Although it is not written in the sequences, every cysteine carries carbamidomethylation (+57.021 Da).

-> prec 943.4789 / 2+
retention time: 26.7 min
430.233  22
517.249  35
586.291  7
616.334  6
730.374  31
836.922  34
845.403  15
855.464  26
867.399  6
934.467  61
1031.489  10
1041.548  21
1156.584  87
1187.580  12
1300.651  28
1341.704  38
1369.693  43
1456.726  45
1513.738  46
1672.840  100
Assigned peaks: 430.233 -> y4 | 616.334 -> y6 | 730.374 -> y7 | 845.403 -> y8 | 1031.489 -> y9 | 1187.580 -> y10 | 1300.651 -> y11 | 1672.840 -> y15 | 836.922 -> y15^2 | 586.291 -> b6 | 855.464 -> b8 | 1041.548 -> b9 | 1156.584 -> b10 | 1369.693 -> b12 | 1456.726 -> b13 | 1513.738 -> b14 | 1341.704 -> a12 | 934.467 -> parent-18^2
Sequences that fit: {"NVSGEVIRWN[Deamidated]NVSGPEK": 0.99}
PTMs: deamidation on N10
Explained intensity: 94%
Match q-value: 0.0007

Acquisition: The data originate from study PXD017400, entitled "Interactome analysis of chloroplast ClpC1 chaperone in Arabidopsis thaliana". Taxon: Arabidopsis thaliana. Recorded for this sample: material: rosette leaf, StrepTactin affinity eluate. Enzyme: trypsin. Data acquired on Q Exactive.